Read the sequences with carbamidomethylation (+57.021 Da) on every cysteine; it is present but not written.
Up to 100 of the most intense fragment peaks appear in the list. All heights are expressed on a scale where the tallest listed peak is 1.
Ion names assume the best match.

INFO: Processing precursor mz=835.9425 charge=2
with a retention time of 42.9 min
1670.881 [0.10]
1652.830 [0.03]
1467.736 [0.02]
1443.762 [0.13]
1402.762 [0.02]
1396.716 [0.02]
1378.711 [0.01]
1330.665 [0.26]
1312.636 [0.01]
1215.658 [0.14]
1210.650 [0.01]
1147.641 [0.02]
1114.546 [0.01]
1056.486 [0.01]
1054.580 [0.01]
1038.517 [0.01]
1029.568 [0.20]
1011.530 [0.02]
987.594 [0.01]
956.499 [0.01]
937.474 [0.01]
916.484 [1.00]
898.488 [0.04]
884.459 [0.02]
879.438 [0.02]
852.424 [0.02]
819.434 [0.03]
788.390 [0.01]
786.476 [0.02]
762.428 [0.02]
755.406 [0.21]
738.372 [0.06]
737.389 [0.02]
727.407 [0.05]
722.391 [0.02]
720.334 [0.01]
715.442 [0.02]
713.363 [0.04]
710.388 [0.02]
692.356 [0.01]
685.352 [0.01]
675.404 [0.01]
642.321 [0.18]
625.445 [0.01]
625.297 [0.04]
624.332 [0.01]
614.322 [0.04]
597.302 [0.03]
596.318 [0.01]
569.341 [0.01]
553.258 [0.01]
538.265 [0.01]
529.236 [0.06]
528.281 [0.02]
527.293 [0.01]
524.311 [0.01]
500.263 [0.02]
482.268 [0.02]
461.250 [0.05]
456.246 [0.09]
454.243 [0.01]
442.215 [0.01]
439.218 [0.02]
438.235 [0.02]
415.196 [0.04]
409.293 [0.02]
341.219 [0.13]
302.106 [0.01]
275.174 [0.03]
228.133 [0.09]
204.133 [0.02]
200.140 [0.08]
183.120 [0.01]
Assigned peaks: y2 +GK 204.133, y3 +A 275.174, y4 +W 461.250, y7 +STL 762.428, y8 +G 819.434, y9 +P 916.484, y10 +L 1029.568, y11 +W 1215.658, y12 +D 1330.665, y13 +I 1443.762, y13++ 722.391, b2 +NL 228.133, b3 +I 341.219, b4 +D 456.246, b5 +W 642.321, b6 +L 755.406, b11 1210.650, b12 +W 1396.716, b13 +A 1467.736, y9-H2O 898.488, y10-H2O 1011.530, y12-H2O 1312.636, y13-H2O++ 713.363, b4-H2O 438.235, b4-NH3 439.218, b5-NH3 625.297, b6-H2O 737.389, b6-NH3 738.372, b12-H2O 1378.711, a2 200.140, a5 614.322, a6 727.407, p 1670.881, internal-IDW 415.196, internal-WLPG 454.243, internal-LIDW 528.281
Assignment: NLIDWLPGSTLWAGK
Probability: 0.99
Error: -7.4 ppm; Matched intensity: 85%; Order not fixed by the main ion series: N1-L2, S9-L11, G14-K15

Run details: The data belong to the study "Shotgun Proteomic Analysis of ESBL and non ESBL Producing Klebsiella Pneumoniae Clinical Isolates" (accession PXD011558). Species of origin: Klebsiella pneumoniae subsp. pneumoniae KP5-1. Digestion protease: trypsin. Data acquired on TripleTOF 5600.